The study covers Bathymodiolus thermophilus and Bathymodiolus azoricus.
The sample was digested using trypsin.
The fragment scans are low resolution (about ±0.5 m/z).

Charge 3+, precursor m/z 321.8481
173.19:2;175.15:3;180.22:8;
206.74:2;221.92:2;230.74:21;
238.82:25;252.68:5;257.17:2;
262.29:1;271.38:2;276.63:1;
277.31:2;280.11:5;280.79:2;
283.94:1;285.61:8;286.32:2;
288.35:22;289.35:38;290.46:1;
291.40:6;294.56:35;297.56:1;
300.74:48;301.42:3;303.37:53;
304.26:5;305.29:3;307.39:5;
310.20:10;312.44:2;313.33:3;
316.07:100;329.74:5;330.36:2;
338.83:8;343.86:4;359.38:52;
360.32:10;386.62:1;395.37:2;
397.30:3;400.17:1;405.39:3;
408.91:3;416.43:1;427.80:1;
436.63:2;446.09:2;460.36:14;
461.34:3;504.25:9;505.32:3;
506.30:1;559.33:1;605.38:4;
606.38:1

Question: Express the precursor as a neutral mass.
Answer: It comes to 962.522 Da, via (m/z − 1.00728) × 3.

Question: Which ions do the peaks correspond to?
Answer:
| m/z | ion |
|---|---|
| 175.15 | y1 |
| 288.35 | y2 |
| 359.38 | y3 |
| 180.22 | y3^2+ |
| 460.36 | y4 |
| 230.74 | y4^2+ |
| 408.91 | y7^2+ |
| 405.39 | b3 |
| 504.25 | b4 |
| 252.68 | b4^2+ |
| 605.38 | b5 |
| 303.37 | b5^2+ |
| 338.83 | b6^2+ |
| 395.37 | b7^2+ |
| 316.07 | p-H2O^3+ |
| 360.32 | y3 isotope |
| 461.34 | y4 isotope |
| 505.32 | b4 isotope |
| 606.38 | b5 isotope |

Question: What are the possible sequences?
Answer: M[Oxidation]KEVTALR [99%]

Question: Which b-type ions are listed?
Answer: b3, b4, b5, b6 and b7.

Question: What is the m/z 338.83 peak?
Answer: m/z: 338.83 | Ion: b6^2+ | Description: the first 6 residues (MKEVTA), charge 2+

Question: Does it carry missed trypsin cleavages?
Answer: No cut occurred after K2, so the count is 1.